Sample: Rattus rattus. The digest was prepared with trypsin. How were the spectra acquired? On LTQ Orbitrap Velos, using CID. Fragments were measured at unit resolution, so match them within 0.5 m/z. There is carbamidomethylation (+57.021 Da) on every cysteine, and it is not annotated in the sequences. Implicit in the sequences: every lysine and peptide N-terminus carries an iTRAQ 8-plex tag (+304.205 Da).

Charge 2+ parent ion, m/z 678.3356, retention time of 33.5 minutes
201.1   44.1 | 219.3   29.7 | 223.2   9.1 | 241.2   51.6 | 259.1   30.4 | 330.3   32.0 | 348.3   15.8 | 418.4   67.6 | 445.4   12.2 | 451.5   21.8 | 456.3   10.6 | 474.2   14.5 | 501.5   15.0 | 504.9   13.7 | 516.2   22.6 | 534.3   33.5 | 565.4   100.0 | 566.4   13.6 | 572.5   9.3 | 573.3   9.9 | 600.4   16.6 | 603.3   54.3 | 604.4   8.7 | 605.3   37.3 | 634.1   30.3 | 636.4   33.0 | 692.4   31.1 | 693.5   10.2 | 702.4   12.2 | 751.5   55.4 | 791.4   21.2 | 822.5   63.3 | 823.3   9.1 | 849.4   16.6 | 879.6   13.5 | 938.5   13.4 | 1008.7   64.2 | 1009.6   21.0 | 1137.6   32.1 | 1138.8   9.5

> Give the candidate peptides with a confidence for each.
1. LM[Oxidation]VSAGEEEA	99%

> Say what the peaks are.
{"y(2)": 219.3, "y(3)": 348.3, "b(1)": 418.4, "y(5)-H2O": 516.2, "y(5)": 534.3, "b(2)": 565.4, "b(2) 13C": 566.4, "y(6)": 605.3, "a(3)": 636.4, "y(7)": 692.4, "y(7) 13C": 693.5, "b(4)": 751.5, "y(8)": 791.4, "b(5)": 822.5, "b(6)": 879.6, "y(9)": 938.5, "b(7)": 1008.7, "b(7) 13C": 1009.6, "b(8)": 1137.6, "b(8) 13C": 1138.8}